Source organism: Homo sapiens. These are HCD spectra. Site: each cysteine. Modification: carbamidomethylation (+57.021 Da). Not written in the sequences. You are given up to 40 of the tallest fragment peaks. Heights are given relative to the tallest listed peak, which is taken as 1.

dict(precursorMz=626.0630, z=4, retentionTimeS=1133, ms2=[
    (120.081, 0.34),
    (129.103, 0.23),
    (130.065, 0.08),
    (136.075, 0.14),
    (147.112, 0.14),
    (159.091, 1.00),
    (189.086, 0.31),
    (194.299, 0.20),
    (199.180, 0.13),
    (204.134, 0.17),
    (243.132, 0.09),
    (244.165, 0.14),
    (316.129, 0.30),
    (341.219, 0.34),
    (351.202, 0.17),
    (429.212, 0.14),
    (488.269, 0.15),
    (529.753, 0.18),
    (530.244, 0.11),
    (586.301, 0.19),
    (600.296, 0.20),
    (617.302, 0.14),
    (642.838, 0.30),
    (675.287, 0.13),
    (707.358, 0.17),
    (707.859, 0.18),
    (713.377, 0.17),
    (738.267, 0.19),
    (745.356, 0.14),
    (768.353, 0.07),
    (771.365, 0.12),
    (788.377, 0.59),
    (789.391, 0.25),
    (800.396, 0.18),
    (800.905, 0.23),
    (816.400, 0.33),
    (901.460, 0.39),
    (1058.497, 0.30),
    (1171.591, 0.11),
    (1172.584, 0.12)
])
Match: [Acetyl]-M[Oxidation]GGKEDLIWELLNQAQEHFGK (prob. 90%)
Monoisotopic mass: 2500.2057 Da | Mass error: +6.9 ppm | Backbone bonds with an ion: 11 of 20 | Protein match: Serotransferrin (TF, P02787) | Species: Homo sapiens
Peak annotations:
120.081,F immonium
129.103,y1-H2O
147.112,y1
159.091,W immonium
204.134,y2
243.132,EL internal
316.129,WE internal
341.219,LLN internal
351.202,y3
429.212,IWE internal
529.753,y9(2+)
586.301,y10(2+)
617.302,y5
642.838,y11(2+)
707.358,y12(2+)
707.859,y12(2+) isotope
745.356,y6
800.396,y13(2+)
800.905,y13(2+) isotope
816.400,y7
1058.497,y9
1171.591,y10